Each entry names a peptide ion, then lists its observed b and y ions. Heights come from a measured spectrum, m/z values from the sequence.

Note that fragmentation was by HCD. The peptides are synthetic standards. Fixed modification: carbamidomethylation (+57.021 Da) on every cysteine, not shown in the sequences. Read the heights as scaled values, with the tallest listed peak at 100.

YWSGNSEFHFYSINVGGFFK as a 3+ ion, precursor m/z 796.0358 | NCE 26
147.113, 2 y1
294.181, 3 y2
350.150, 18 b2
437.182, 2 b3
441.248, 1 y8++
441.250, 1 y3
554.728, 1 b9++
555.293, 5 y5
654.361, 2 y6
708.359, 3 y12++
768.404, 6 y7
781.893, 3 y13++
846.414, 2 y14++
881.488, 2 y8
889.930, 4 y15++
946.952, 3 y16++
968.520, 5 y9
975.463, 17 y17++
1018.979, 100 y18++
1112.018, 10 y19++
1120.497, 1 b19++
1131.583, 7 y10
1278.652, 6 y11
1415.711, 3 y12
1562.779, 1 y13

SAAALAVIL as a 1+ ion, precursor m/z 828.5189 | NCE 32
159.076, 3 b2
230.114, 23 b3
245.186, 7 y2
301.151, 46 b4
414.235, 47 b5
485.272, 100 b6
584.340, 41 b7
697.424, 4 b8

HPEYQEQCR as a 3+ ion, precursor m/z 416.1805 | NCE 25
175.119, 48 y1
235.119, 76 b2
335.150, 58 y2
364.162, 68 b3
463.208, 100 y3
527.225, 69 b4
592.251, 62 y4
655.283, 44 b5

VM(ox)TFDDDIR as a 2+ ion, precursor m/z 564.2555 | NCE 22
175.119, 2 y1
247.111, 36 b2
288.203, 30 y2
348.159, 11 b3
403.230, 3 y3
441.204, 1 y7++
495.227, 2 b4
514.721, 22 y8++
518.257, 5 y4
610.254, 2 b5
633.284, 12 y5
725.281, 1 b6
780.352, 20 y6
840.308, 8 b7
881.400, 100 y7
1028.435, 5 y8

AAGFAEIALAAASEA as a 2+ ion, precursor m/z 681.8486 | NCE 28
143.081, 34 b2
219.098, 32 y2
306.130, 64 y3
347.171, 41 b4
418.208, 28 b5
519.241, 47 y6
731.372, 54 b8
844.456, 73 b9
915.493, 100 b10
986.531, 67 b11
1057.568, 37 b12

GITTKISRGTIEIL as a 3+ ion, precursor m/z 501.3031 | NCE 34
132.102, 100 y1
171.113, 29 b2
245.186, 18 y2
272.160, 15 b3
373.208, 4 b4
429.264, 6 b8++
457.775, 2 b9++
501.303, 15 b5
508.298, 16 b10++
564.840, 20 b11++
565.351, 11 y10++
614.387, 6 b6
615.874, 15 y11++
629.362, 96 b12++
685.904, 8 b13++
801.483, 2 y7
857.520, 8 b8
1015.589, 6 b10
1128.674, 3 b11
1230.742, 2 y11
1257.716, 28 b12